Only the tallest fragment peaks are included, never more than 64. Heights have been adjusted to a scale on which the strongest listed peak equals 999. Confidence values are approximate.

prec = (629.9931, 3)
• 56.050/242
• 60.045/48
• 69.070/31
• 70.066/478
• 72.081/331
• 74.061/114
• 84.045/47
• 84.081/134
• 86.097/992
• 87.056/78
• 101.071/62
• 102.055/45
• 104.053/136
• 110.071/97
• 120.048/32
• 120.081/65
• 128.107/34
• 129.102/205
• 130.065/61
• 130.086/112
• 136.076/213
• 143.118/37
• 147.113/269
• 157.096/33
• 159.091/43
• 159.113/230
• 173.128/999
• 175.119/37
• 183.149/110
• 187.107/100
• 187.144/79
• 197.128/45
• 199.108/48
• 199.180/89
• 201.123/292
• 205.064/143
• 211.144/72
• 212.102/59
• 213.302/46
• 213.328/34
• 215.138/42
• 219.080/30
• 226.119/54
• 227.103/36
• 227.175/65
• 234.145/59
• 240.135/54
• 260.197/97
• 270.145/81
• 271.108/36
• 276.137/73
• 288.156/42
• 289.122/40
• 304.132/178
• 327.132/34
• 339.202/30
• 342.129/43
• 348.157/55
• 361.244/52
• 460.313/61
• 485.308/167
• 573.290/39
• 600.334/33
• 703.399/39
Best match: SIM[Oxidation]GVMSLGVGHGADVTIK
Match probability: 0.70
Close rivals: SIMGVM[Oxidation]SLGVGHGADVTIK (confidence 0.15)
Neutral mass: 1886.957 Da
Peaks accounted for (first sequence): 60.045 is a1 | 72.081 is imm(V) | 74.061 is y1(2+) | 84.081 is imm(K-NH3) | 86.097 is imm(L/I) | 104.053 is imm(M) | 110.071 is imm(H) | 129.102 is y1-H2O | 130.086 is y1-NH3 | 147.113 is y1 | 157.096 is GV internal | 173.128 is a2 | 187.144 is TI-CO internal | 197.128 is TI-H2O internal | 201.123 is b2 | 205.064 is M[Oxidation]G internal | 215.138 is TI internal | 219.080 is MS internal | 260.197 is y2 | 304.132 is M[Oxidation]GV internal | 348.157 is b3 | 361.244 is y3 | 460.313 is y4 | 703.399 is y7

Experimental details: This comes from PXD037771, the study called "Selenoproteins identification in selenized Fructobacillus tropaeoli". The sample was taken from Fructobacillus tropaeoli. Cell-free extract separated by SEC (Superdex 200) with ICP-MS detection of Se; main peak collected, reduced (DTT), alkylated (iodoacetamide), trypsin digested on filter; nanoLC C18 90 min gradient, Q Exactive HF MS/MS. Experimental condition: strain: CRL 2034; material: cell-free extract; medium: MRSf; time: 24 h growth; extract: size-exclusion chromatography selenium peak fraction, trypsin digest. The peptides come from proteins digested with trypsin. Instrument: Q Exactive HF (fragmentation by HCD).